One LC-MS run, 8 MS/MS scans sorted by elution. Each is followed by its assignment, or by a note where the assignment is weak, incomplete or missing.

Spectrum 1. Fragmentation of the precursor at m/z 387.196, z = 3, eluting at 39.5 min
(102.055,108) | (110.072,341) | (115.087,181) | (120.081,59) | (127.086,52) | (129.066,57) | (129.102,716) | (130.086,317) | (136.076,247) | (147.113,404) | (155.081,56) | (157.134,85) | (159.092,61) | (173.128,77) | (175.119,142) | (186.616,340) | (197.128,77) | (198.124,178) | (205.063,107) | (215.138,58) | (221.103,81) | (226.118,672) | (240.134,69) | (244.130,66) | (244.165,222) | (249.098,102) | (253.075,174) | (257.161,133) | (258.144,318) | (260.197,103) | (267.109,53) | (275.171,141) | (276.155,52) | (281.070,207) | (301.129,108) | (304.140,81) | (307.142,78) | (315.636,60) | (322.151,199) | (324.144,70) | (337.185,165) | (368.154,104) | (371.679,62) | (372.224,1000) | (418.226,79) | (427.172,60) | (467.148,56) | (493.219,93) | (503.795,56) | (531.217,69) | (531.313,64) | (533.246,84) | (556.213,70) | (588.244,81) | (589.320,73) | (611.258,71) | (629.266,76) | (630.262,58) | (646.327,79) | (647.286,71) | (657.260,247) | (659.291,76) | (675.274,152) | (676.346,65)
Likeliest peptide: [Formyl]-TTHYGSLPQK (moderate); or TT[Formyl]HYGSLPQK (very weak)
The peaks do not settle the modification site.
Fragment assignments, assuming the first: 102.06 -> a1, 110.07 -> immonium H, 129.10 -> y1-H2O, 130.09 -> y1-NH3, 136.08 -> immonium Y, 147.11 -> y1, 186.62 -> y3 2+, 198.12 -> internal PQ-CO, 226.12 -> internal PQ, 257.16 -> y2-H2O, 258.14 -> y2-NH3, 275.17 -> y2, 301.13 -> internal HY, 368.15 -> b3, 372.22 -> y3, 531.22 -> b4, 588.24 -> b5, 657.26 -> b6-H2O, 675.27 -> b6

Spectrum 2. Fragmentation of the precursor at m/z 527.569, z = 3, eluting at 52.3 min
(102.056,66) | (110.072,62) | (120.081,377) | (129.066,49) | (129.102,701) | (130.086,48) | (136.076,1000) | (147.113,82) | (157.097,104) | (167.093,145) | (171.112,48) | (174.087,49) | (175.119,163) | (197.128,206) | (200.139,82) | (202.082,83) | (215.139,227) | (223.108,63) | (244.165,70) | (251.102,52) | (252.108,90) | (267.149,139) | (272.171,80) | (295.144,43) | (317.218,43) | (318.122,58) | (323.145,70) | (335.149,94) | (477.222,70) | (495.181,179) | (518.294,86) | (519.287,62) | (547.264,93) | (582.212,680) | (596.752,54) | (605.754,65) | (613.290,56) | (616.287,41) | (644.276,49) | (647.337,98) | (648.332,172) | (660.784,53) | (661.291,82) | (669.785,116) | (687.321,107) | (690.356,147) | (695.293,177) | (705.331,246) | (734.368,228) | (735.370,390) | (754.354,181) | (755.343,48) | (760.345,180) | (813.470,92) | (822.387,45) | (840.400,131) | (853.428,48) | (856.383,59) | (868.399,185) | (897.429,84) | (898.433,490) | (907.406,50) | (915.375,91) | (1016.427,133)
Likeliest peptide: ELAGH[Carbamidomethyl]TGYLSC[Carbamidomethyl]C[Carbamidomethyl]R (moderate)
Fragment assignments: 102.06 -> a1, 110.07 -> immonium H, 136.08 -> immonium Y, 175.12 -> y1, 215.14 -> a2, 318.12 -> y2-NH3, 323.15 -> internal AGH[Carbamidomethyl], 335.15 -> y2, 495.18 -> y3, 547.26 -> b5-H2O, 582.21 -> y4, 596.75 -> y9-H2O 2+, 605.75 -> y9 2+, 660.78 -> y11-H2O 2+, 661.29 -> y11-H2O 2+ 13C, 669.79 -> y11 2+, 695.29 -> y5, 705.33 -> b7-H2O, 868.40 -> b8-H2O, 915.38 -> y7, 1016.43 -> y8

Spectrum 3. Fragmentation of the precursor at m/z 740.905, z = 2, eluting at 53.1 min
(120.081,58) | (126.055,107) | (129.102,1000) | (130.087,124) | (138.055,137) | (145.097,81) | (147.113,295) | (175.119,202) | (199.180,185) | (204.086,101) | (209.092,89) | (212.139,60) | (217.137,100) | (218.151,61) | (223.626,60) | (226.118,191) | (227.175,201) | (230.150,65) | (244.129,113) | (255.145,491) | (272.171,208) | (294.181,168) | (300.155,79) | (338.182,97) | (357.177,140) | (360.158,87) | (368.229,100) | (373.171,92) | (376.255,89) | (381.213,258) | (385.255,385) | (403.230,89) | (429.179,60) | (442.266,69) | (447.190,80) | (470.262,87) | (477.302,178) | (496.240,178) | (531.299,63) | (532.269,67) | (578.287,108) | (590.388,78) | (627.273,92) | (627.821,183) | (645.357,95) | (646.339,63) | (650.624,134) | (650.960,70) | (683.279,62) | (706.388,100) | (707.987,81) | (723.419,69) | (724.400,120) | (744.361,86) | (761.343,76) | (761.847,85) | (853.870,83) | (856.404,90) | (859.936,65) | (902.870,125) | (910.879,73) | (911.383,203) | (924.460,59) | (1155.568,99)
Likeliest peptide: LLVGNKC[Trioxidation]DLTTKK (strong)
Monoisotopic mass: 1479.7967 Da
Explained intensity: 31%
Fragment assignments: 129.10 -> y1-H2O, 130.09 -> y1-NH3, 147.11 -> y1, 199.18 -> a2, 227.18 -> b2, 376.26 -> y3, 477.30 -> y4, 578.29 -> y10 2+, 590.39 -> y5, 627.82 -> y11 2+, 856.40 -> y7, 1155.57 -> y10

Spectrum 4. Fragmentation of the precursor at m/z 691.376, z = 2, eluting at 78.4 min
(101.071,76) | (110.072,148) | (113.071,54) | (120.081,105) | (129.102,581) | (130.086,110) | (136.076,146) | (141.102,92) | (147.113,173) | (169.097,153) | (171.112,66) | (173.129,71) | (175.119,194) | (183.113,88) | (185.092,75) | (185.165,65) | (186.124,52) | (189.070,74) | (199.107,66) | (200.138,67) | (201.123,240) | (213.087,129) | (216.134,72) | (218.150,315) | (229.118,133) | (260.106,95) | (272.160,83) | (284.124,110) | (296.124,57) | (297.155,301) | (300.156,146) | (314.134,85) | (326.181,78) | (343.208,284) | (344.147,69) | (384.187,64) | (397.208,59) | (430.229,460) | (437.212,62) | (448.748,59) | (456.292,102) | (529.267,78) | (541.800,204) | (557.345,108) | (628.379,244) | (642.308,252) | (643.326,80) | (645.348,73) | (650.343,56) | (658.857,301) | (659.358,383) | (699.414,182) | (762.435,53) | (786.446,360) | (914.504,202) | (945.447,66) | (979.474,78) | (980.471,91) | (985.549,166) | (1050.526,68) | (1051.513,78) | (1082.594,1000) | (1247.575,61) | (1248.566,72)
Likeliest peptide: [Formyl]-SALPAQSAATLPAR (moderate); or S[Formyl]ALPAQSAATLPAR (very weak)
The peaks do not settle the modification site.
Fragment assignments, assuming the first: 101.07 -> immonium Q, 175.12 -> y1, 272.16 -> a3, 297.16 -> internal PAQ, 300.16 -> b3, 326.18 -> y3-NH3, 343.21 -> y3, 384.19 -> internal PAQS, 397.21 -> b4, 448.75 -> y9-H2O 2+, 456.29 -> y4, 541.80 -> y11 2+, 557.35 -> y5, 628.38 -> y6, 699.41 -> y7, 786.45 -> y8, 914.50 -> y9, 985.55 -> y10, 1082.59 -> y11

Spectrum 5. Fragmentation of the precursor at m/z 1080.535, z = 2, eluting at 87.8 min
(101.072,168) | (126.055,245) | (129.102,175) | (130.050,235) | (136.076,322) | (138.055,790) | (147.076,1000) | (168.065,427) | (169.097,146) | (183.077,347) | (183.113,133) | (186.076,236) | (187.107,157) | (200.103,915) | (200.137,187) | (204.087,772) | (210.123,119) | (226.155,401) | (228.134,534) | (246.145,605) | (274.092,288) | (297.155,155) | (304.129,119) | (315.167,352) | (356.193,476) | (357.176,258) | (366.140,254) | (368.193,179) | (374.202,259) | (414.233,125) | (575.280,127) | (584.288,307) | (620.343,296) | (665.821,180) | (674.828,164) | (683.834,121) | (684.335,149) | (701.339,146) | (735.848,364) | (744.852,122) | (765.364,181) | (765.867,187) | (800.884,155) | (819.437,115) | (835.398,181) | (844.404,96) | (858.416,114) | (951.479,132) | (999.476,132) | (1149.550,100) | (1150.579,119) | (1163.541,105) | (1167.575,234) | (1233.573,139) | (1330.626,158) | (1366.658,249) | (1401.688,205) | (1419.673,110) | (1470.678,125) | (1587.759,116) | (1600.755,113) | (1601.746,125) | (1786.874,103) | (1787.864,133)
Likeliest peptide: AQPAPKPEPSFSEYASVQVQ (very strong)
Monoisotopic mass: 2159.0535 Da
Explained intensity: 54%
Fragment assignments: 101.07 -> immonium Q, 130.05 -> y1-NH3, 136.08 -> immonium Y, 147.08 -> y1, 183.08 -> b2-NH3, 200.10 -> b2, 228.13 -> y2-H2O, 246.15 -> y2, 297.16 -> b3, 315.17 -> internal SVQ, 356.19 -> y3-H2O, 357.18 -> y3-NH3, 368.19 -> b4, 374.20 -> y3, 414.23 -> internal SVQV, 620.34 -> internal PAPKPE, 674.83 -> b13-H2O 2+, 683.83 -> b13 2+, 684.34 -> b13 2+ 13C, 765.36 -> b14 2+, 765.87 -> b14 2+ 13C, 800.88 -> b15 2+, 819.44 -> b8, 835.40 -> b16-H2O 2+, 844.40 -> b16 2+, 1150.58 -> b11, 1366.66 -> b13, 1470.68 -> y13, 1600.76 -> b15, 1601.75 -> b15 13C, 1786.87 -> b17, 1787.86 -> b17 13C

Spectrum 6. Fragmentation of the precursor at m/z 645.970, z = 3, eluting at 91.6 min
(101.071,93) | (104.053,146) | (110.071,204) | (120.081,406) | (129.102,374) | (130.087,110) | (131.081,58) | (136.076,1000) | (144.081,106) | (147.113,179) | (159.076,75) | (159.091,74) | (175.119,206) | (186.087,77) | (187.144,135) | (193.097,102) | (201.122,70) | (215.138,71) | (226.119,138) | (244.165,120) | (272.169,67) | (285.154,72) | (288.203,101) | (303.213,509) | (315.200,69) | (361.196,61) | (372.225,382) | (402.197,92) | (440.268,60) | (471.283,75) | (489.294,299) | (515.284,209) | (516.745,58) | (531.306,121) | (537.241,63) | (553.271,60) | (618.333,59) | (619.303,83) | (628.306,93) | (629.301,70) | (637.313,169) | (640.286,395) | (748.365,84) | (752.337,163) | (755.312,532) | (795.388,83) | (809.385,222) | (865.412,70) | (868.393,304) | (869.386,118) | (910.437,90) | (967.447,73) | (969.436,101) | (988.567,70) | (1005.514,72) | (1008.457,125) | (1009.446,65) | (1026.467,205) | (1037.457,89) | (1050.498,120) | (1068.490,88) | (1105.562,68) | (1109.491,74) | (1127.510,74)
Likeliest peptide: KGTDIMYTGTLDC[Trioxidation]WRK (strong)
Monoisotopic mass: 1934.8866 Da
Explained intensity: 62%
Fragment assignments: 104.05 -> immonium M, 129.10 -> y1-H2O, 130.09 -> y1-NH3, 131.08 -> internal GT-CO, 136.08 -> immonium Y, 147.11 -> y1, 159.08 -> internal GT, 159.09 -> immonium W, 187.14 -> internal TL-CO, 215.14 -> internal TL, 303.21 -> y2, 402.20 -> b4, 471.28 -> y3-H2O, 489.29 -> y3, 515.28 -> b5, 628.31 -> b6-H2O, 629.30 -> b6-NH3, 640.29 -> y4, 755.31 -> y5, 809.39 -> b7, 868.39 -> y6, 910.44 -> b8, 967.45 -> b9, 969.44 -> y7, 1008.46 -> y8-H2O, 1009.45 -> y8-NH3, 1026.47 -> y8, 1050.50 -> b10-H2O, 1068.49 -> b10, 1109.49 -> y9-H2O, 1127.51 -> y9

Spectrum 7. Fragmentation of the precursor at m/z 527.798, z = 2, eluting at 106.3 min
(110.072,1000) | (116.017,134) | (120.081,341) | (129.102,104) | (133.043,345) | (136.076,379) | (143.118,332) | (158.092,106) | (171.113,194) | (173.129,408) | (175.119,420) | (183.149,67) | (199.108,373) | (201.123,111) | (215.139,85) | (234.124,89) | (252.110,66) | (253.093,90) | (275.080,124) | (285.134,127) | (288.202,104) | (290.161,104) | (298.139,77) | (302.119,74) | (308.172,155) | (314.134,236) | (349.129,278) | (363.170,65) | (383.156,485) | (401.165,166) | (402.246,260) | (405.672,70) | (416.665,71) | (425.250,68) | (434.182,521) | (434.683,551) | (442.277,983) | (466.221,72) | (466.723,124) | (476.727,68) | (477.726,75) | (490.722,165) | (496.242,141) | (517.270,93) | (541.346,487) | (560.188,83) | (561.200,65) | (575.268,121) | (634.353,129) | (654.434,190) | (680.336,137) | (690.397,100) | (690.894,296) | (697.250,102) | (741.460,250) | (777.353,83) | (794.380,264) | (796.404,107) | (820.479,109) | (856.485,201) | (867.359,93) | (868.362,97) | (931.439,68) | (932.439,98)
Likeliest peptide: [Formyl]-AVDSLVPIGR (strong)
Monoisotopic mass: 1053.5819 Da
Explained intensity: 33%
Fragment assignments: 158.09 -> y1-NH3, 171.11 -> a2, 175.12 -> y1, 199.11 -> b2, 314.13 -> b3, 383.16 -> b4-H2O, 401.17 -> b4, 425.25 -> y4-NH3, 442.28 -> y4, 496.24 -> b5-H2O, 541.35 -> y5, 654.43 -> y6, 741.46 -> y7, 856.49 -> y8

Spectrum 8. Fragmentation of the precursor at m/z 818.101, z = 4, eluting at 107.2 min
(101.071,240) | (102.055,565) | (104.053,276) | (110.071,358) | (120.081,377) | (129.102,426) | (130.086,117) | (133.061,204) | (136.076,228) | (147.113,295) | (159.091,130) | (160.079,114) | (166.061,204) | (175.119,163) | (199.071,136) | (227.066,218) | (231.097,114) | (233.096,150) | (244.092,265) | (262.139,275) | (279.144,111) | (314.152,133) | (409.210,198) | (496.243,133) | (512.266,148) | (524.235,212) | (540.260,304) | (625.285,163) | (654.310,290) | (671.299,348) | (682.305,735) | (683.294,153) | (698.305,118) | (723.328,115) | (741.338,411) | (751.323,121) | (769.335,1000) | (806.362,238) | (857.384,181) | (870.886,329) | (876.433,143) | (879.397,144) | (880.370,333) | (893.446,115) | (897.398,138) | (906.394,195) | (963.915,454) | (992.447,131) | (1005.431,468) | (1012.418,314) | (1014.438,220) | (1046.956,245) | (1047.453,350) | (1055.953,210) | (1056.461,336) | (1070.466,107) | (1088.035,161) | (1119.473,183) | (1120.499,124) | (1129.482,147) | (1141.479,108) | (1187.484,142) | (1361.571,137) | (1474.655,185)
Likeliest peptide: MTVAHMWFDNQIHEADTTEDQSGTS[Formyl]FDK (moderate); or MTVAHMWFDNQIHEADTTEDQSGT[Formyl]SFDK (very weak); or MTVAHMWFDNQIHEADTTEDQS[Formyl]GTSFDK (very weak)
The peaks do not settle the modification site.
Fragment assignments, assuming the first: 101.07 -> immonium Q, 102.06 -> immonium E, 104.05 -> immonium M, 110.07 -> immonium H, 120.08 -> immonium F, 129.10 -> y1-H2O, 130.09 -> y1-NH3, 147.11 -> y1, 159.09 -> immonium W, 231.10 -> internal TE, 233.10 -> b2, 244.09 -> internal DQ, 262.14 -> y2, 314.15 -> b3-H2O, 409.21 -> y3, 512.27 -> a5, 524.24 -> y4, 540.26 -> b5, 625.29 -> y5, 671.30 -> b6, 682.31 -> y6, 751.32 -> y7-H2O, 769.34 -> y7, 806.36 -> b13 2+, 857.38 -> b7, 870.89 -> b14 2+, 880.37 -> y8-NH3, 897.40 -> y8, 906.39 -> b15 2+, 963.92 -> b16 2+, 1005.43 -> b17-H2O 2+, 1012.42 -> y9, 1014.44 -> b17 2+, 1055.95 -> b18-H2O 2+, 1056.46 -> b18-NH3 2+, 1119.47 -> b9, 1129.48 -> b19 2+, 1361.57 -> b11, 1474.66 -> b12

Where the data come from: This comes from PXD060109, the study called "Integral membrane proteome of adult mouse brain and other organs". Sampled organism(s): Mus musculus. Conditions of this sample: genotype: wild type; material: forebrain; extract: integral membrane fraction (carbonate-extracted); time: adult. Enzyme: trypsin.